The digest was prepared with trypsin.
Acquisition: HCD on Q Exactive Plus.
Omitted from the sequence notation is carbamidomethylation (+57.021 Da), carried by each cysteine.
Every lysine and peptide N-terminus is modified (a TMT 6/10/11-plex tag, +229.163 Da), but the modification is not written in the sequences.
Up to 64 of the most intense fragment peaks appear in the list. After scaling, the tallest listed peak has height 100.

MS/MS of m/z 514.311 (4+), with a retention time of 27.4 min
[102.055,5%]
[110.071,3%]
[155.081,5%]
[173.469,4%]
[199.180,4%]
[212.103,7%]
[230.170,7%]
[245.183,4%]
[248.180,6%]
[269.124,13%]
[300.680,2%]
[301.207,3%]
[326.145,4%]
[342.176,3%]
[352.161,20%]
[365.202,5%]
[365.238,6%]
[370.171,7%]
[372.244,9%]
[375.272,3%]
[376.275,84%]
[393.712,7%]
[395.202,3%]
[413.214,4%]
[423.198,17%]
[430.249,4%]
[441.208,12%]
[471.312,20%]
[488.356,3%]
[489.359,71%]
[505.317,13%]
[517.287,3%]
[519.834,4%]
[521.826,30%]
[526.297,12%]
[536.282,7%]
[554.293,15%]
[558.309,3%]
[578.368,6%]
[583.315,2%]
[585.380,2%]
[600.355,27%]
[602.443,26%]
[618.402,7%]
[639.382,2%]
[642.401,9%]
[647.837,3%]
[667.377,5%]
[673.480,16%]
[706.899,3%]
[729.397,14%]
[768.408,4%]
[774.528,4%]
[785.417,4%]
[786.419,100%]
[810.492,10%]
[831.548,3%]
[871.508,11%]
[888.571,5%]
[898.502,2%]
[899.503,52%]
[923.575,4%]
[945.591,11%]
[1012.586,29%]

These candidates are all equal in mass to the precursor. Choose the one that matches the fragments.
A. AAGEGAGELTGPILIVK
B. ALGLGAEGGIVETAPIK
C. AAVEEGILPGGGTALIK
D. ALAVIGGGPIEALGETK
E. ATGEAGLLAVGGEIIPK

Final answer: C, AAVEEGILPGGGTALIK. Matching b and y ions: 4 for A, 6 for B, 19 for C, 2 for D and 2 for E.

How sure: 99%
Peak assignments:
786.42	b6
376.28	y1
489.36	y2
899.50	b7
521.83	y9++
1012.59	b8
600.36	b4
602.44	y3
471.31	b3
673.48	y4
729.40	b5
269.12	internal PGGG
441.21	internal PGGGTA
945.59	y8
871.51	a7
372.24	b2
212.10	internal PGG
370.17	internal PGGGT
230.17	intact tag
578.37	y10++
102.06	immonium E
155.08	internal PG
888.57	y7
774.53	y5
245.18	y2++
768.41	b6-H2O
301.21	b1
831.55	y6